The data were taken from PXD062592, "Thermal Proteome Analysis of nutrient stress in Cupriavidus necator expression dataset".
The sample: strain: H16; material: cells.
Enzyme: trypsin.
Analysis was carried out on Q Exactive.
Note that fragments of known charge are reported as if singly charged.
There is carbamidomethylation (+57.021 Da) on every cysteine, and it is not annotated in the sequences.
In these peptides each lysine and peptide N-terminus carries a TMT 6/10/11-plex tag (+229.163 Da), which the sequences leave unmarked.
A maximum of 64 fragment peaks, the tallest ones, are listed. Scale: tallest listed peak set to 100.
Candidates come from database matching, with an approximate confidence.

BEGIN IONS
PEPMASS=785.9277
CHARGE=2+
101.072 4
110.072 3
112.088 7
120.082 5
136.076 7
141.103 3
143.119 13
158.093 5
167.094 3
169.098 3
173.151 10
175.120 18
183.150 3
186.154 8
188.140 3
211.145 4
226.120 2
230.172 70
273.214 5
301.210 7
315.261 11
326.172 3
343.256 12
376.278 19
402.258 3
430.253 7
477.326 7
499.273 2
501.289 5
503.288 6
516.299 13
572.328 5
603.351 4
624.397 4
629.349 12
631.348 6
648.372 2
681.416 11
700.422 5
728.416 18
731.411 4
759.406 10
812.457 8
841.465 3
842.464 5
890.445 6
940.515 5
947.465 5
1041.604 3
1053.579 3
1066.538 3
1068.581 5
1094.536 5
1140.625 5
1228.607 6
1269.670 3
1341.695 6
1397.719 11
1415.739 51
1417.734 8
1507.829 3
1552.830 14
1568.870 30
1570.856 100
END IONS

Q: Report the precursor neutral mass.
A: It is 1569.841 Da, since (m/z − 1.00728) × 2 gives that value.

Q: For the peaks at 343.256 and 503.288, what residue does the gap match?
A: Gap 160.032: cysteine (C) with carbamidomethylation, residue mass 160.031.

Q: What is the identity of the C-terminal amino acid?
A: K (lysine).

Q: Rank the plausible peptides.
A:
- LCQQMGFTK (99%)

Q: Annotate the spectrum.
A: 376.28 y1, 477.33 y2, 624.40 y3, 681.42 y4, 812.46 y5, 940.52 y6, 1068.58 y7, 1228.61 y8, 343.26 b1, 503.29 b2, 631.35 b3, 759.41 b4, 890.45 b5, 947.47 b6, 1094.54 b7, 315.26 a1, 603.35 a3, 731.41 a4, 1066.54 a7, 1570.86 precursor, 101.07 Q immonium, 120.08 F immonium, 230.17 cleaved tag

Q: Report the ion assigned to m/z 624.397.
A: m/z 624.397 is labelled y3, which refers to the last 3 residues (FTK), charge 1+.

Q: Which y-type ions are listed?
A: y1, y2, y3, y4, y5, y6, y7 and y8.

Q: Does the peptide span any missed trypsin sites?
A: Zero missed sites.

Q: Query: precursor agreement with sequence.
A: The error is -0.3 ppm relative to the theoretical m/z of 785.9279.